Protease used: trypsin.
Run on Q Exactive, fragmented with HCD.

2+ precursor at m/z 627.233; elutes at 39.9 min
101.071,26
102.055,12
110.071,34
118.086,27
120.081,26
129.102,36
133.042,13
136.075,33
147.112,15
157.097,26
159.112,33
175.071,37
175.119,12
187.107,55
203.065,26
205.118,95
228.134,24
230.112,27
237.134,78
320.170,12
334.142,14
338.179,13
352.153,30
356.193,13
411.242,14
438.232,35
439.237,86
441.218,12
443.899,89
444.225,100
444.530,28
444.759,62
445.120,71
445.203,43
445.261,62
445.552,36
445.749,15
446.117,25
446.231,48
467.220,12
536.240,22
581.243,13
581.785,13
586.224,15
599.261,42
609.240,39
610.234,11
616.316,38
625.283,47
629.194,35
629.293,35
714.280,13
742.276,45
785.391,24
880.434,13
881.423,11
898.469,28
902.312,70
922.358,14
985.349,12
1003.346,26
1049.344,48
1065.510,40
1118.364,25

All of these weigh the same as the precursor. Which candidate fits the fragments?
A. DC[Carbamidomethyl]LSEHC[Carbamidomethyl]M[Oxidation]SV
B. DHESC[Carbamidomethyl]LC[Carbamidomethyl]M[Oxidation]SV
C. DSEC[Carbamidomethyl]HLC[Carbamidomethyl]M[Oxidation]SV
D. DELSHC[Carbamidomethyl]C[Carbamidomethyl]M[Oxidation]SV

C

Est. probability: 0.99
Fragment matches:
E immonium 102.055
H immonium 110.071
y1 118.086
C(cam) immonium 133.042
a2 175.071
y2-H2O 187.107
b2 203.065
y2 205.118
y3-H2O 334.142
y3 352.153
b5 629.194
a6 714.280
b6 742.276
b7 902.312
y7 922.358
b8-CH4SO 985.349
b8 1049.344
b9-H2O 1118.364